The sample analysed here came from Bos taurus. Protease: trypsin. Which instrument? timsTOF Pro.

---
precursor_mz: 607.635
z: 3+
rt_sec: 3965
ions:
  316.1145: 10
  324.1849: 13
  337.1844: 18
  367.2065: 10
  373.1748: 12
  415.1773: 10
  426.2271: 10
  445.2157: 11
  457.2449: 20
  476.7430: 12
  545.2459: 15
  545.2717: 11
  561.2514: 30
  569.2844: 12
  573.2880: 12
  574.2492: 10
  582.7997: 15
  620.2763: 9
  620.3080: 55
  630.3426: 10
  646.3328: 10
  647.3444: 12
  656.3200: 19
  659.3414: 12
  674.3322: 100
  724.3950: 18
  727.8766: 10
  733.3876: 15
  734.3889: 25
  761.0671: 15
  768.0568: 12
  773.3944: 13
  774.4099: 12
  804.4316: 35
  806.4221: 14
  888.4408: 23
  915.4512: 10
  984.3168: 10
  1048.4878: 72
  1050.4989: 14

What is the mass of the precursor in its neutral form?
Taking the proton mass 1.00728 off the m/z and then multiplying by 3 gives 1819.883 Da.

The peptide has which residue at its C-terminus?
The residue is lysine (K).

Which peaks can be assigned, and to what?
457.2449: y3, 620.3080: y4, 733.3876: y5, 367.2065: y5^2, 804.4316: y6, 1048.4878: y8, 561.2514: b5, 674.3322: b6, 773.3944: b7, 888.4408: b8, 915.4512: y7-H2O, 656.3200: b6-H2O, 316.1145: internal DEA

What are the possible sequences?
TKDTDIVDEAIYYFK
Assignment confidence: very strong, 99%

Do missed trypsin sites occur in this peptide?
It contains 1, located after K2.

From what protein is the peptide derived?
Actin-related protein 2/3 complex subunit 3 (ARPC3, Q3T035), residues 36 to 50.

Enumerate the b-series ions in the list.
b5, b6, b7 and b8.

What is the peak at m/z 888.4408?
At m/z 888.4408 the ion is b8, which denotes the first 8 residues (TKDTDIVD), charge 1+.